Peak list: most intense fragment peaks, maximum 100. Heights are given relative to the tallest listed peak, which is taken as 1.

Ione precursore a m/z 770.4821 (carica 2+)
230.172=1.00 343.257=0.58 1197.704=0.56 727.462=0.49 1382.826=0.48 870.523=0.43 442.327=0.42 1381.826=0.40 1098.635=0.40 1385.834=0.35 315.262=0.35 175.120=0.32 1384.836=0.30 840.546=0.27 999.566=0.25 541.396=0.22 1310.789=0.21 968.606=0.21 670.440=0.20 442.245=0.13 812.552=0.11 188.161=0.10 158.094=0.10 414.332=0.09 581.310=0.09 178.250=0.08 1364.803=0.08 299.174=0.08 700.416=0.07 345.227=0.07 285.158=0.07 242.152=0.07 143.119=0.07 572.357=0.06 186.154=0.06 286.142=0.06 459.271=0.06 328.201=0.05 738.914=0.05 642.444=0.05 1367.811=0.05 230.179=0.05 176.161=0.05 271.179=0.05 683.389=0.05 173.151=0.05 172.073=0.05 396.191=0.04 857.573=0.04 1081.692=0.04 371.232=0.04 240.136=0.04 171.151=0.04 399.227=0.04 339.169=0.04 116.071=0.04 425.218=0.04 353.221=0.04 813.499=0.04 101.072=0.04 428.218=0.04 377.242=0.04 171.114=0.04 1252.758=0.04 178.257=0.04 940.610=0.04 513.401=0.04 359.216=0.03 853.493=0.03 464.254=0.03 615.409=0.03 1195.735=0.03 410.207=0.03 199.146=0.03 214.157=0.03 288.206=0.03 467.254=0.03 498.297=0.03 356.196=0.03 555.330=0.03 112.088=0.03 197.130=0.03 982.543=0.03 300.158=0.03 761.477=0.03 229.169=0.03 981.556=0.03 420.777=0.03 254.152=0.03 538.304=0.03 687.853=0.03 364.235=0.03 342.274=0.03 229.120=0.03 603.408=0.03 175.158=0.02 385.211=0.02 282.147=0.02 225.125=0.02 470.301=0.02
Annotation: 175.120 is y1, 288.206 is y2, 345.227 is y3, 459.271 is y4, 572.357 is y5, 700.416 is y6, 813.499 is y7, 870.523 is y8, 999.566 is y9, 1098.635 is y10, 1197.704 is y11, 343.257 is b1, 442.327 is b2, 541.396 is b3, 670.440 is b4, 727.462 is b5, 840.546 is b6, 968.606 is b7, 1081.692 is b8, 1195.735 is b9, 1252.758 is b10, 158.094 is y1-NH3, 271.179 is y2-NH3, 328.201 is y3-NH3, 442.245 is y4-NH3, 555.330 is y5-NH3, 683.389 is y6-NH3, 853.493 is y8-NH3, 981.556 is y9-H2O, 982.543 is y9-NH3, 315.262 is a1, 414.332 is a2, 513.401 is a3, 642.444 is a4, 812.552 is a6, 940.610 is a7, 761.477 is p-H2O^2, 143.119 is internal GI-CO, 171.114 is internal GI, 171.151 is internal VV-CO, 172.073 is internal NG, 199.146 is internal VV, 214.157 is internal IQ-CO, 229.120 is internal VE, 242.152 is internal IQ, 282.147 is internal EGI-H2O, 285.158 is internal LNG, 286.142 is internal VEG, 299.174 is internal GIQ, 300.158 is internal EGI, 356.196 is internal QLN, 385.211 is internal VVEG, 399.227 is internal VEGI, 428.218 is internal EGIQ, 101.072 is immonium Q, 112.088 is immonium R-NH3, 230.172 is whole tag
Putative peptide: (+229.16)-LVVEGIQLNGLR [0.99]
Modified residues: a TMT 6/10/11-plex tag on the N-terminus | Theoretical neutral mass: 1538.9347 Da | Matched intensity: 70% | Bonds covered: 11 of 11 | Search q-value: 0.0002 | From protein: Probable septum site-determining protein MinC (minC, B8FUT2) | Protein positions: 211-222 | Organism: Desulfitobacterium hafniense | Neutral mass: 1538.950 Da | Order not shown by the fragments: none

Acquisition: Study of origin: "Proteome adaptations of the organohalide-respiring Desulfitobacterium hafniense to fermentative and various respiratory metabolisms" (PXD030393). The sample is from Desulfitobacterium hafniense DCB-2. Recorded for this sample: strain: DCB-2; material: cells; extract: OFF-Gel peptide fraction; fraction: 07. The proteins underwent trypsin digestion. Instrument: Orbitrap Fusion Lumos, HCD.